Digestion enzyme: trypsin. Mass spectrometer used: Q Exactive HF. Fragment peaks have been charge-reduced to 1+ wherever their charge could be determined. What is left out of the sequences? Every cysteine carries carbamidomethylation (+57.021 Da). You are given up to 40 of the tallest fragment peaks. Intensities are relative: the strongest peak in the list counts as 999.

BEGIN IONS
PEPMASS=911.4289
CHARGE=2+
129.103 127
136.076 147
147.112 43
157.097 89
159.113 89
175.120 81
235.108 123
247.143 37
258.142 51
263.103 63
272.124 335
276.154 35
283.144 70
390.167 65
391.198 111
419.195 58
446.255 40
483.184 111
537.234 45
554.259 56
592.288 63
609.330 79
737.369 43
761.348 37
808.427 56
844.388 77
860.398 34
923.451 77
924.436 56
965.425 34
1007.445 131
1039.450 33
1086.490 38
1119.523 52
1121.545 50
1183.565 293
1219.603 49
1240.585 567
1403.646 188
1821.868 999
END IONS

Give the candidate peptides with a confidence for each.
- GVDFYGPYDAQYAVEK (0.90)

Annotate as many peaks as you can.
147.112 (y1); 276.154 (y2); 446.255 (y4); 609.330 (y5); 737.369 (y6); 808.427 (y7); 923.451 (y8); 1086.490 (y9); 1183.565 (y10); 592.288 (y10++); 1240.585 (y11); 1403.646 (y12); 157.097 (b2); 272.124 (b3); 419.195 (b4); 258.142 (y2-H2O); 129.103 (a2); 391.198 (a4); 235.108 (internal YA); 263.103 (internal DF); 136.076 (imm(Y))

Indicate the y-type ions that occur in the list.
y1, y2, y4, y5, y6, y7, y8, y9, y10, y11 and y12.

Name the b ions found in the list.
b2, b3 and b4.